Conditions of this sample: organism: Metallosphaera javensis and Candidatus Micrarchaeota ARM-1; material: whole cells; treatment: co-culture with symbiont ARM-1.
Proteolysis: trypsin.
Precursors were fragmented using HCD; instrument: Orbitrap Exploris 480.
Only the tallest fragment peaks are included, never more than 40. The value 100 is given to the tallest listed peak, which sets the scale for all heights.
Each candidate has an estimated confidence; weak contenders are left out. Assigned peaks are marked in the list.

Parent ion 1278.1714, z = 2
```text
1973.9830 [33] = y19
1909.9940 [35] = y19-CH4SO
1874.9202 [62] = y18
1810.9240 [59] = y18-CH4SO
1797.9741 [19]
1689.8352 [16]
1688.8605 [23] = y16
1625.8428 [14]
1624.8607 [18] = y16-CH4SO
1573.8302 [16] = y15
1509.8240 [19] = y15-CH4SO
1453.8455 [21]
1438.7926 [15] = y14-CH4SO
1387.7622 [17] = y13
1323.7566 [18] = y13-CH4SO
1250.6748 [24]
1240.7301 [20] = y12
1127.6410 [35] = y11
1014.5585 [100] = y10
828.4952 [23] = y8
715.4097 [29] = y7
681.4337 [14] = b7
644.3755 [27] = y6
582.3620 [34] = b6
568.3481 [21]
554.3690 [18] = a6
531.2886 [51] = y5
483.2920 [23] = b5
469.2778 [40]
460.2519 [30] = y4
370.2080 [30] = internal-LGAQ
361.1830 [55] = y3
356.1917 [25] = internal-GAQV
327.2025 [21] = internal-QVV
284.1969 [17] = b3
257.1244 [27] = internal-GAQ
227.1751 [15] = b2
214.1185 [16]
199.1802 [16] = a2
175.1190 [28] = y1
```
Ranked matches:
  ILGAQVVGEDADM[Oxidation]LIGELALAVGER (0.99)
Monoisotopic mass: 2554.3313 Da | Share of listed intensity explained: 85% | Bond coverage: 18 of 24 | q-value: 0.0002 | Order not fixed by the main ion series: A4-Q5, G8-E9, A11-D12, G16-E17, G23-E24